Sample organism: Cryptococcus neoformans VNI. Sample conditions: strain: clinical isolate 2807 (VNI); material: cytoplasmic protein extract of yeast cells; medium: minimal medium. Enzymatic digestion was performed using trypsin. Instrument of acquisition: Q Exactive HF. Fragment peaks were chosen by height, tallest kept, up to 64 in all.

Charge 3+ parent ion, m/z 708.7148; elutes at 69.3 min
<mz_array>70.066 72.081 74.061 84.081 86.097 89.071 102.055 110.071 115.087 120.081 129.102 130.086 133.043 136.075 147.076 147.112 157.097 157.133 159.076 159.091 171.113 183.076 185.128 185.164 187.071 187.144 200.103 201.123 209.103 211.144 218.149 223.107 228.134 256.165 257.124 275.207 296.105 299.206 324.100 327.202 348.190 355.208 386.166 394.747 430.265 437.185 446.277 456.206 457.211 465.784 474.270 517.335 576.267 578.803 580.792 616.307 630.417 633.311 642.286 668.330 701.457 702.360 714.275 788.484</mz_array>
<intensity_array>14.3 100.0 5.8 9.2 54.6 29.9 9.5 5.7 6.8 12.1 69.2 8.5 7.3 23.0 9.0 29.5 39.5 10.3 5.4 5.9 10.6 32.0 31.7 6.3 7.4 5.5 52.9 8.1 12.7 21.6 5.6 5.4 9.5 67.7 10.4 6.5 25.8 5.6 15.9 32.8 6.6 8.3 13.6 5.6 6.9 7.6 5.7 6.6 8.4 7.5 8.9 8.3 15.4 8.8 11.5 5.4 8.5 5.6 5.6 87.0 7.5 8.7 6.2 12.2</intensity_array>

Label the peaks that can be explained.
- 72.08: V immonium
- 74.06: y1^2+
- 84.08: K-NH3 immonium
- 86.10: L/I immonium
- 102.06: E immonium
- 120.08: F immonium
- 129.10: a2
- 130.09: y1-NH3
- 136.08: Y immonium
- 147.11: y1
- 157.10: b2
- 157.13: int AI-CO
- 159.08: int AS
- 171.11: int VA
- 185.13: int AI
- 187.07: int DA
- 256.17: b3
- 275.21: y2
- 299.21: a4
- 327.20: b4
- 394.75: y7^2+
- 430.27: y8^2+
- 446.28: a5
- 465.78: y9^2+
- 474.27: b5
- 517.34: y4
- 630.42: y5
- 633.31: b12^2+
- 701.46: y6
- 788.48: y7

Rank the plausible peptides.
{"GVVAFYAKNEDAASAIELKK": "confident"}

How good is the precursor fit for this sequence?
Calc. m/z 708.7160, error -1.7 ppm.